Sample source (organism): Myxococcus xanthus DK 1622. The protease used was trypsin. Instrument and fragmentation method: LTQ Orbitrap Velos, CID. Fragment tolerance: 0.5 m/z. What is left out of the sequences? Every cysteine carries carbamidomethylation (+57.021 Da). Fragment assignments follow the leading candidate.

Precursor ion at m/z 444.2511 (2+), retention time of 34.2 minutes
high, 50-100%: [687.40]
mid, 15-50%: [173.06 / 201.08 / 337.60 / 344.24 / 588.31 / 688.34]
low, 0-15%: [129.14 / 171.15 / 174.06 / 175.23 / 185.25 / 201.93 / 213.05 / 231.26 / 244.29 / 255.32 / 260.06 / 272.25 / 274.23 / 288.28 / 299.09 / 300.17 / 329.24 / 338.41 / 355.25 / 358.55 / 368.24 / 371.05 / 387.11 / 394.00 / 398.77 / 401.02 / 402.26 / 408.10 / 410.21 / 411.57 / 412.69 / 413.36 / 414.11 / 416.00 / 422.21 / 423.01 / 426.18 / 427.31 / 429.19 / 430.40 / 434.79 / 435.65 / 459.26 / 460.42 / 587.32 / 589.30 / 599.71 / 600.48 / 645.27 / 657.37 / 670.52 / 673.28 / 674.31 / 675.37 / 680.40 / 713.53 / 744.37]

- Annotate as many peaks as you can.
  402.26: y3 +QVR
459.26: y4 +G
588.31: y5 +E
687.40: y6 +V
344.24: y6^2
201.08: b2 +TV
300.17: b3 +V
429.19: b4 +E
173.06: a2
460.42: y4+i
589.30: y5+i
688.34: y6+i

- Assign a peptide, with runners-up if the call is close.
  TVVEGQVR
Estimated probability: 0.99

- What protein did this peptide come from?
  Lipoprotein (MXAN_1689, Q1DBN2), residues 409 to 416.

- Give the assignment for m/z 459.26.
  m/z 459.26: y4, the last 4 residues (GQVR), charge 1+.

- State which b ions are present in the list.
  b2, b3 and b4.